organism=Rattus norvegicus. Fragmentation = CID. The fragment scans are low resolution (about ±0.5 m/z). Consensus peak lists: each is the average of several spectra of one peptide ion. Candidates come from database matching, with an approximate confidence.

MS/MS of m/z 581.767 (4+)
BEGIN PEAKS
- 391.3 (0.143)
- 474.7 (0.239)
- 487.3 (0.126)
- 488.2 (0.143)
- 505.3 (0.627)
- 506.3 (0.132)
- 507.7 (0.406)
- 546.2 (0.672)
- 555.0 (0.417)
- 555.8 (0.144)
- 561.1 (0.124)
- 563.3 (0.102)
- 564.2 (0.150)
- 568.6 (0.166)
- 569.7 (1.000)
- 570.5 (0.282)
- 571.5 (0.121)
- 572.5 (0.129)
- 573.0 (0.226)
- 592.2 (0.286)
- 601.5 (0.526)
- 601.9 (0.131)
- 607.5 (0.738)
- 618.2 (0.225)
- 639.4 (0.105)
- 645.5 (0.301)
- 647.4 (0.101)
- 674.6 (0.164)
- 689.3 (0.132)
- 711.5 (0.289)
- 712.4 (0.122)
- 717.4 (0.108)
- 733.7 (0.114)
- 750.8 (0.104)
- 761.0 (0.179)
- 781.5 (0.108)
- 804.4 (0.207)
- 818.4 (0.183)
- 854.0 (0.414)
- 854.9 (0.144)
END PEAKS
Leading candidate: HEWDKHGTC[+57.0215]AAQVDALNSER
Confidence: firm, 99%
Elemental formula: C96H146N32O34S
Calculated mass: 2323.0400 Da
Order not fixed by the main ion series: H1-A11, S18-R20
Annotated peaks:
391.3	y3
505.3	y4
506.3	y4 iso1
507.7	b13^3+
546.2	b14^3+
569.7	b15^3+
607.5	b16^3+
618.2	y5
645.5	b17^3+
647.4	b11^2+
689.3	y6
711.5	b12^2+
761.0	b13^2+
804.4	y7
818.4	b14^2+
854.0	b15^2+